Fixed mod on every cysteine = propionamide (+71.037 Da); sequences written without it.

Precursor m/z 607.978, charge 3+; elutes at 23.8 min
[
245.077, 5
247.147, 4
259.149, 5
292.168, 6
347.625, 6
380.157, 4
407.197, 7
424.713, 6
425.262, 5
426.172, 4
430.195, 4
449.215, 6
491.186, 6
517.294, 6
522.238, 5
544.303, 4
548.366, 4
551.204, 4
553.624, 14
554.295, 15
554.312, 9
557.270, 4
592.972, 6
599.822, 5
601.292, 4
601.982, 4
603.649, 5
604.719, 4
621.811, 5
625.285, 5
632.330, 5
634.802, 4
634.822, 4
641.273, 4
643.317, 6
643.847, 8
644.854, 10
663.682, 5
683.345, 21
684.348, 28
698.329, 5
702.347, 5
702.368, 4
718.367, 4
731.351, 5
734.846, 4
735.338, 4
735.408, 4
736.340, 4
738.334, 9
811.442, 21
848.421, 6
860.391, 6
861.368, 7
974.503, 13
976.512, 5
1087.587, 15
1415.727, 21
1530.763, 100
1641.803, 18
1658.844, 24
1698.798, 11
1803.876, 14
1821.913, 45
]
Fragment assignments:
int DE 245.077
b2 292.168
b3 407.197
b7^2 424.713
y3 425.262
y8^2 544.303
y13^3 553.624
y4 554.312
y9-NH3^2 599.822
parent-H2O^3 601.982
b10^2 634.802
y10^2 643.847
y5 683.345
b6 735.338
y6 811.442
b7 848.421
y7 974.503
y8 1087.587
y11 1415.727
y12 1530.763
y13-NH3 1641.803
y13 1658.844
parent 1821.913
Candidate peptides:
- YKDEAQLYKEEHLR | confident
Chemical formula: C81H124N22O26; Theoretical neutral mass: 1820.9057 Da; Share of listed intensity explained: 59%; Cleavages seen: 10 of 13; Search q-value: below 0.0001; Taxon: Homo sapiens; Precursor neutral mass: 1820.912 Da

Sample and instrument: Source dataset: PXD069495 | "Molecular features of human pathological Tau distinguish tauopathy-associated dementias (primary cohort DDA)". The sample was taken from Homo sapiens. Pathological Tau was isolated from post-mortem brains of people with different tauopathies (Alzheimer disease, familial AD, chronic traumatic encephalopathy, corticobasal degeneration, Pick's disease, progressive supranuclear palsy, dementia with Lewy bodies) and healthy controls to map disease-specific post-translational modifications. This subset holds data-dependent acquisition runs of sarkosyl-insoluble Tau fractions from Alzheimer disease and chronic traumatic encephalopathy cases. Conditions of this sample: material: cerebral cortex; clinical group: chronic traumatic encephalopathy; extract: sarkosyl-insoluble fraction. Protein cleavage by trypsin. Acquired on timsTOF Pro.